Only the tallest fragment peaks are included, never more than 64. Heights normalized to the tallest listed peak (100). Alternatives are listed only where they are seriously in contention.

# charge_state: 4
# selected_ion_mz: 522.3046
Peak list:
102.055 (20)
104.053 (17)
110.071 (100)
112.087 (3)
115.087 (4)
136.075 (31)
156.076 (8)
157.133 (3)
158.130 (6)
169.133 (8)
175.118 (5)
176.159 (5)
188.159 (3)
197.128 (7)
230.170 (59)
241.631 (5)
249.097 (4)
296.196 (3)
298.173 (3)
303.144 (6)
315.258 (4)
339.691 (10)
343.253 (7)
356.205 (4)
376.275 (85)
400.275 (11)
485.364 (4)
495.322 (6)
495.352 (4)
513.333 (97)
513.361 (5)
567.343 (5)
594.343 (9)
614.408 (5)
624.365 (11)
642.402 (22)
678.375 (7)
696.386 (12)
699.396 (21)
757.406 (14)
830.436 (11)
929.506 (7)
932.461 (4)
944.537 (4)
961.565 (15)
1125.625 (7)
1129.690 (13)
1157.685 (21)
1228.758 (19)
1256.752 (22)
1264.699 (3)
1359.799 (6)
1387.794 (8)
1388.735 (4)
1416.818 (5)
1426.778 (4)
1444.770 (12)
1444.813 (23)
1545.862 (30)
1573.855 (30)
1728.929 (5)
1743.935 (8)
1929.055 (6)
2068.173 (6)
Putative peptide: [TMT6plex]-LGLEYRPVVMGEHK[TMT6plex]
Reliability: 99%
Formula: C89[13C]8H158N22[15N]2O24S; Mass error: +3.9 ppm; Intensity explained: 84%; Bond coverage: 11 of 13; Order not fixed by the main ion series: Y5-R6, P7-V8
Peak assignments: 102.055: E immonium, 104.053: M immonium, 110.071: H immonium, 112.087: R-NH3 immonium, 136.075: Y immonium, 169.133: int. PV-CO, 197.128: int. PV, 230.170: tag ion, 296.196: int. PVV, 315.258: a1, 343.253: b1, 376.275: y1, 400.275: b2, 485.364: a3, 495.322: y2-H2O, 495.352: b3-H2O, 513.333: y2, 513.361: b3, 614.408: a4, 624.365: y3-H2O, 642.402: b4, 699.396: y4, 830.436: y5, 929.506: y6, 944.537: b6-NH3, 961.565: b6, 1125.625: y8, 1129.690: a8, 1157.685: b8, 1228.758: a9, 1256.752: b9, 1264.699: y9-NH3, 1359.799: a10, 1387.794: b10, 1416.818: a11, 1426.778: y10-H2O, 1444.813: b11, 1545.862: a12, 1573.855: b12, 1743.935: y13

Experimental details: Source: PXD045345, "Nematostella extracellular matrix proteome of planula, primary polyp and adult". Sampled organism(s): Nematostella vectensis. The sample: material: decellularized mesoglea (extracellular matrix). The proteins were cleaved with trypsin. Instrument | Q Exactive.